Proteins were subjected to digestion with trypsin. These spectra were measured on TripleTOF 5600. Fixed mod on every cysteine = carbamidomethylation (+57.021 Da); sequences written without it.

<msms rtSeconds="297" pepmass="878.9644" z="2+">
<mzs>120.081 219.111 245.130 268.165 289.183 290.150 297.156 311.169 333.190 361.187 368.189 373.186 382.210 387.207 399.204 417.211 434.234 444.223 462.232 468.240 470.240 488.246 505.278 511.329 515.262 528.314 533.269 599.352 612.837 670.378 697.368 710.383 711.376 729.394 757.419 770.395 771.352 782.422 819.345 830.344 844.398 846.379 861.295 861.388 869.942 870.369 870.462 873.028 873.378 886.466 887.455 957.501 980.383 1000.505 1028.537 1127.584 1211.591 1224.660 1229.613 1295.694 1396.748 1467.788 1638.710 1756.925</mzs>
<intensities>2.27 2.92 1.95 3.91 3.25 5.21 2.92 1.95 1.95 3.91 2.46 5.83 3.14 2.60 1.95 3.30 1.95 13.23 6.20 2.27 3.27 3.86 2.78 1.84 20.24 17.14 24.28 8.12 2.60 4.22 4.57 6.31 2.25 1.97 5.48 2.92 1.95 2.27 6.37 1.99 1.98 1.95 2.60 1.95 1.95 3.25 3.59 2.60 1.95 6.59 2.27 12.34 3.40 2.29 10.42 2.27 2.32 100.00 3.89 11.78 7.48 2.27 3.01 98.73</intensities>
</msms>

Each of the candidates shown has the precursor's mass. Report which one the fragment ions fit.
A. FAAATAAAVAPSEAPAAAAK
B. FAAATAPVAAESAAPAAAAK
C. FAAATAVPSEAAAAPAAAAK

Candidate B.

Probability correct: 0.99
Assigned peaks: {"imm. F": 120.081, "b2+": 219.111, "internal APV": 268.165, "y3+": 289.183, "b3+": 290.150, "internal AAPA": 311.169, "a4+": 333.190, "b4+": 361.187, "internal PAAAA": 382.210, "b5-H2O+": 444.223, "b5+": 462.232, "y11-H2O++": 470.240, "a6+": 505.278, "b6-H2O+": 515.262, "y6+": 528.314, "b6+": 533.269, "y7+": 599.352, "y14++": 612.837, "y8+": 670.378, "b8-H2O+": 711.376, "b8+": 729.394, "y9+": 757.419, "b9-H2O+": 782.422, "parent-NH3++": 870.462, "y10+": 886.466, "y11+": 957.501, "b11+": 1000.505, "y12+": 1028.537, "y13+": 1127.584, "b14-H2O+": 1211.591, "y14+": 1224.660, "b14+": 1229.613, "y15+": 1295.694, "y16+": 1396.748, "y17+": 1467.788, "parent+": 1756.925}